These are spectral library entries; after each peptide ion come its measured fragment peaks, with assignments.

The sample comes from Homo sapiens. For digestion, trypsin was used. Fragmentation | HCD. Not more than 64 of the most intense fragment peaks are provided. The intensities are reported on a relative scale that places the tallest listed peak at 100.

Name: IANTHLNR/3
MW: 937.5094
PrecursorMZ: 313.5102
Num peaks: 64
69.071 8
70.066 21
72.082 8
74.061 2 immonium T
84.045 6
84.082 12
85.066 3
86.097 100 immonium L/I
87.056 2 immonium N
88.040 2
101.072 2
102.056 3
110.072 23 immonium H
112.088 4 immonium R-NH3
120.081 4
127.087 2
129.103 11
130.087 5
136.076 2
139.087 2
141.066 4
147.113 8
157.098 3
157.134 5 a2
158.093 3 y1-NH3
169.061 4
175.120 13 y1
183.113 3
186.088 7 int(AN)
193.139 13
239.115 3 int(TH)
251.151 2 int(HL)
262.142 2
270.157 14 y4²⁺
270.651 8
272.137 2 y2-NH3
274.188 4
289.163 6 y2
290.152 5
295.966 3
300.121 2
303.659 4
311.675 3 y5-H2O²⁺
316.669 2
320.183 2
320.681 8 y5²⁺
330.858 2
361.171 2
368.699 2 y6-H2O²⁺
369.189 3 y6-NH3²⁺
377.701 6 y6²⁺
383.187 3
385.222 2 y3-NH3
396.199 2
402.247 16 y3
403.240 5
404.218 3 y7-H2O²⁺
404.709 6 y7-NH3²⁺
413.220 9 y7²⁺
512.239 2
529.313 2
539.307 11 y4
540.298 4
640.354 6 y5
Estimated confidence: 0.99

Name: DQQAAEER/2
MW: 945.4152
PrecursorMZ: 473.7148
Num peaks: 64
70.066 26
72.082 100
74.061 13
84.045 14 immonium E-H2O
84.082 17
86.097 6
88.040 17 a1
101.072 12 immonium Q
102.055 14 immonium E
110.072 34
112.087 13 immonium R-NH3
115.087 5
118.563 5
127.087 6
128.108 24
129.067 8
129.103 20
130.087 9
133.061 21
147.113 17
158.093 13 y1-NH3
169.062 6
169.097 5
173.129 47
175.120 100 y1
183.113 20
186.088 14
187.108 73
201.124 27
203.103 15
213.088 5
215.104 10
226.081 5 b2-H2O
227.068 7 b2-NH3
231.100 12
244.094 17 b2
271.178 8
273.119 13
297.121 5
304.162 26 y2
343.171 5 y6-H2O²⁺
381.177 7
415.197 7 y3-H2O
415.692 5
432.224 10
433.205 6 y3
439.232 5
456.274 6
457.245 12
464.232 6
464.726 8
504.246 11 y4
518.264 5
560.284 5
575.284 21 y5
617.301 50
632.307 6
686.317 6 y6-NH3
693.308 5
703.337 13 y6
733.350 24
746.344 49
847.393 20
848.407 7
Estimated confidence: 0.99

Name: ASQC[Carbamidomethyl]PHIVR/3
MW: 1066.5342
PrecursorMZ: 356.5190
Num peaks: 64
74.061 16
75.056 17
83.061 19
84.045 38 immonium Q-NH3
84.082 79
86.097 74 immonium L/I
91.058 26
101.072 25 immonium Q
102.056 15
105.067 30
110.072 40 immonium H
112.088 14 immonium R-NH3
113.072 18
120.081 15
127.051 30
127.087 16
129.066 21
129.103 72
130.087 41
131.082 40 a2
133.044 25 immonium C(cam)
136.076 16
144.080 22
146.093 12
147.113 77
155.082 14
159.077 20 b2
175.120 56 y1
181.061 13
183.150 21
211.144 23
216.099 35
226.155 14
234.145 27
235.119 15
244.166 86
249.125 12
262.669 43 y4²⁺
270.193 12
271.172 14
274.188 25 y2
285.010 12
286.011 24
290.162 25
311.165 52
311.197 32 y5²⁺
311.662 14
312.861 17
325.214 12
328.857 19
331.199 62
333.860 34
387.273 31 y3
391.212 16 y6²⁺
446.237 18
446.729 37 y7-NH3²⁺
452.335 22
472.231 13
480.330 26
524.332 26 y4
541.336 12
567.364 12
621.384 100 y5
781.415 27 y6
Estimated confidence: 0.99

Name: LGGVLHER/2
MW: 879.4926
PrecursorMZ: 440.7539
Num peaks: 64
70.030 6
70.066 64
72.082 28 immonium V
74.061 13
84.045 15 immonium E-H2O
84.082 32
86.097 100 immonium L/I
87.056 23
88.040 8
97.029 3
101.072 4
102.056 17 immonium E
110.072 16 immonium H
112.088 4 immonium R-NH3
120.081 13
129.103 28
130.050 3
130.087 13
136.062 4
136.076 4
141.103 5
143.118 5 a2
147.113 20
152.057 16
155.118 4
157.098 7
157.134 10
169.097 5
169.134 5
171.113 9 b2
175.119 21 y1
183.113 13
185.092 6
185.129 7
197.129 9
216.135 4
219.117 7
228.135 8 b3
234.145 21
244.166 4
258.146 3
259.135 15
269.157 4
284.125 11
299.130 4
299.209 6
304.162 7 y2
341.221 10
349.170 6
355.704 5 y6²⁺
384.212 13 y7²⁺
397.209 4
420.210 8
454.270 4
482.263 6
517.263 18
554.306 12 y4
565.300 6
583.309 5
598.331 5
634.351 6
697.390 4
710.394 4 y6
767.417 10 y7
Estimated confidence: 0.98